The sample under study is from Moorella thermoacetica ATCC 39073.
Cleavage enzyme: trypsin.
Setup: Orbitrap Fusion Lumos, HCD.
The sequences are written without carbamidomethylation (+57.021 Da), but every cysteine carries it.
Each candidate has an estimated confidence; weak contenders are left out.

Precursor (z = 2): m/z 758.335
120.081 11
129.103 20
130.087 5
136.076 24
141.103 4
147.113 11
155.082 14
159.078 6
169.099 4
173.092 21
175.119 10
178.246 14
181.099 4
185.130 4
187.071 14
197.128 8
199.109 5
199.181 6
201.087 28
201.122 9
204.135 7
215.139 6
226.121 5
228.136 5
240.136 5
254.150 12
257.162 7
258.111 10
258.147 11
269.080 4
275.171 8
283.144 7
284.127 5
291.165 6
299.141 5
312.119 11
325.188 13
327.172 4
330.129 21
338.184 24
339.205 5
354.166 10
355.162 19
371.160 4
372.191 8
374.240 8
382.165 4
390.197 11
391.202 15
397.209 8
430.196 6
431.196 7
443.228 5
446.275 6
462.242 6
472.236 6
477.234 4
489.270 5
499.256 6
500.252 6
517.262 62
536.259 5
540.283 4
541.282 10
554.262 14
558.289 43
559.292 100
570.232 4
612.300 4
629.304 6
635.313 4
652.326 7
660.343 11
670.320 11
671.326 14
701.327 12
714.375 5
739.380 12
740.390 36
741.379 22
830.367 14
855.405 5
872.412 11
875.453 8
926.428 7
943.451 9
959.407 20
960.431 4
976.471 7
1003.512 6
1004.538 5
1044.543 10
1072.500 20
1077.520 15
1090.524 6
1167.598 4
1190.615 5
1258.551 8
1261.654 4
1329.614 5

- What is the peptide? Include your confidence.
  - GEAGELEEFTDYR, probability 99%

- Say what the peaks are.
  120.081 -> Imm-F; 136.076 -> Imm-Y; 159.078 -> a2; 175.119 -> y1; 187.071 -> b2; 258.111 -> b3; 338.184 -> y2; 554.262 -> y4; 701.327 -> y5; 830.367 -> y6; 959.407 -> y7; 1072.500 -> y8; 1258.551 -> y10; 1329.614 -> y11